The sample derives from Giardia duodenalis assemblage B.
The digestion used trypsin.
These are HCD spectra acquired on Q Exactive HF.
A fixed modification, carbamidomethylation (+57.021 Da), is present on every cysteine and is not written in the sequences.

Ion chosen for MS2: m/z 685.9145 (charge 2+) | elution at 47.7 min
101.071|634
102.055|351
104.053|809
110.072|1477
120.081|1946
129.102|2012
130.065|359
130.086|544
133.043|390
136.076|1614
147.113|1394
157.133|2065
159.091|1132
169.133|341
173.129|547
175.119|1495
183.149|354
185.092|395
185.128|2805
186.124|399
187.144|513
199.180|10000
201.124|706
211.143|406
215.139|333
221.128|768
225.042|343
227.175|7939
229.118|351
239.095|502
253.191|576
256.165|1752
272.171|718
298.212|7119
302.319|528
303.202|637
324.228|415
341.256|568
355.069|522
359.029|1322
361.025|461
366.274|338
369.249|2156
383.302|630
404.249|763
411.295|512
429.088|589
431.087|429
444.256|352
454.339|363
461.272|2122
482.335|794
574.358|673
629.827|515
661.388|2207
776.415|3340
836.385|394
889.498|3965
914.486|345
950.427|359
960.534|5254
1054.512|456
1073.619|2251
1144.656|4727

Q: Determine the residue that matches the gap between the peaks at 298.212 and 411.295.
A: The separation is 113.083, consistent with leucine or isoleucine (L/I) at residue mass 113.084.

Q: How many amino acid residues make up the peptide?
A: It has 14 residues.

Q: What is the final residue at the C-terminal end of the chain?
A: K (lysine).

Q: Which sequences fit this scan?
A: LIALALDSLGTGVK
Certainty: confident, 99%

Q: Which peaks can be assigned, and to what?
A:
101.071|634 ?
102.055|351 ?
104.053|809 ?
110.072|1477 ?
120.081|1946 ?
129.102|2012 y1-H2O
130.065|359 ?
130.086|544 y1-NH3
133.043|390 ?
136.076|1614 ?
147.113|1394 y1
157.133|2065 int(IA-CO)
159.091|1132 ?
169.133|341 ?
173.129|547 int(SL-CO)
175.119|1495 ?
183.149|354 ?
185.092|395 ?
185.128|2805 int(IA)
186.124|399 ?
187.144|513 ?
199.180|10000 a2
201.124|706 int(SL)
211.143|406 ?
215.139|333 ?
221.128|768 ?
225.042|343 ?
227.175|7939 b2
229.118|351 int(LD)
239.095|502 ?
253.191|576 ?
256.165|1752 int(ALA)
272.171|718 ?
298.212|7119 b3
302.319|528 ?
303.202|637 y3
324.228|415 ?
341.256|568 ?
355.069|522 ?
359.029|1322 ?
361.025|461 ?
366.274|338 ?
369.249|2156 int(IALA)
383.302|630 a4
404.249|763 y4
411.295|512 b4
429.088|589 ?
431.087|429 ?
444.256|352 ?
454.339|363 a5
461.272|2122 y5
482.335|794 b5
574.358|673 y6
629.827|515 ?
661.388|2207 y7
776.415|3340 y8
836.385|394 ?
889.498|3965 y9
914.486|345 ?
950.427|359 ?
960.534|5254 y10
1054.512|456 ?
1073.619|2251 y11
1144.656|4727 y12

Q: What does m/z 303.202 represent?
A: The peak at m/z 303.202 is assigned to y3, which represents the last 3 residues (GVK), charge 1+.